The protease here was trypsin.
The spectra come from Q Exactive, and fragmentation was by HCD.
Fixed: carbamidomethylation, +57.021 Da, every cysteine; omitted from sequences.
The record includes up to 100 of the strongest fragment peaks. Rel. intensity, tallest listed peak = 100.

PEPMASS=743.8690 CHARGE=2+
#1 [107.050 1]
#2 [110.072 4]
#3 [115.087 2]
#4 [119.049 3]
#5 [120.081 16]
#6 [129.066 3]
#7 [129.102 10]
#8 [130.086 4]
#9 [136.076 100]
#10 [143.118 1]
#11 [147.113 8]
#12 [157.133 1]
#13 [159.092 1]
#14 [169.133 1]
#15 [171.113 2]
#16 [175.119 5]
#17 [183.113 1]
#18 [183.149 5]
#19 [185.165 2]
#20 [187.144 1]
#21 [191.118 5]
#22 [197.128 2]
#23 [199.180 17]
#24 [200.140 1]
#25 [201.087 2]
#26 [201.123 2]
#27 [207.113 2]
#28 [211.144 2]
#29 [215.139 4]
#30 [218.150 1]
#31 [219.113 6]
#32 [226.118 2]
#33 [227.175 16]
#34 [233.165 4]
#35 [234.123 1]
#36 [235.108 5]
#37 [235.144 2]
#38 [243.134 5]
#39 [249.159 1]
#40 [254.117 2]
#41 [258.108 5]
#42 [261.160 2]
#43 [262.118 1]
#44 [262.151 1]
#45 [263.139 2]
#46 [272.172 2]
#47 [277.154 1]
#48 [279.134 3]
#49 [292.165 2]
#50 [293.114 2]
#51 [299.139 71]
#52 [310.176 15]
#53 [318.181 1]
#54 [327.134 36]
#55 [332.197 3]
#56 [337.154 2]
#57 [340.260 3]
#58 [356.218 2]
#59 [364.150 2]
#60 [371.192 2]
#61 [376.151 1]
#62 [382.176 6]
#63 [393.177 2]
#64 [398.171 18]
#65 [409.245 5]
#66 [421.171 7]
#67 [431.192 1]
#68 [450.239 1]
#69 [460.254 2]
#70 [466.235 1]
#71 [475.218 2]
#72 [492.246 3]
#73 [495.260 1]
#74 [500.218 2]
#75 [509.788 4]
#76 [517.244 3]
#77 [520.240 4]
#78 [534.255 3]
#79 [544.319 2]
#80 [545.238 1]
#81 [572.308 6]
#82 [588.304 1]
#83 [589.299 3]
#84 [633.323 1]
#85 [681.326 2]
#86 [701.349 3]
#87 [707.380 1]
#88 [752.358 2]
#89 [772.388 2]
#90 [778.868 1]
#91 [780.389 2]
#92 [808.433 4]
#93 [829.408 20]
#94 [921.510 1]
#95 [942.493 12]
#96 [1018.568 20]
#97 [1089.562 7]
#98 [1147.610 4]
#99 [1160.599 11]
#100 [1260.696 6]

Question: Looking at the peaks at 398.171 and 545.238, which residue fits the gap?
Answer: Peak-to-peak difference 147.067; matches phenylalanine (F), residue mass 147.068.

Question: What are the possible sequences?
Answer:
1. YYAFLGAEYVYK (high, 99%)

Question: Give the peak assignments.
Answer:
120.081,immonium F
129.066,int. GA
129.102,y1-H2O
130.086,y1-NH3
136.076,immonium Y
143.118,int. LG-CO
147.113,y1
171.113,int. LG
191.118,int. AF-CO
201.087,int. AE
207.113,int. YA-CO
219.113,int. AF
233.165,int. FL-CO
235.108,int. YA
235.144,int. YV-CO
258.108,int. GAE
261.160,int. FL
263.139,int. YV
292.165,y2-H2O
293.114,int. EY
299.139,a2
310.176,y2
318.181,int. FLG
327.134,b2
332.197,int. AFL
364.150,int. AEY
371.192,int. LGAE
382.176,int. YAF
398.171,b3
409.245,y3
421.171,int. GAEY
495.260,int. YAFL
517.244,a4
545.238,b4
572.308,y4
701.349,y5
772.388,y6
829.408,y7
942.493,y8
1089.562,y9
1160.599,y10

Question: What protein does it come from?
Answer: Uncharacterized protein (Cthe_3053, A3DJX0, Acetivibrio thermocellus), residues 58 to 69.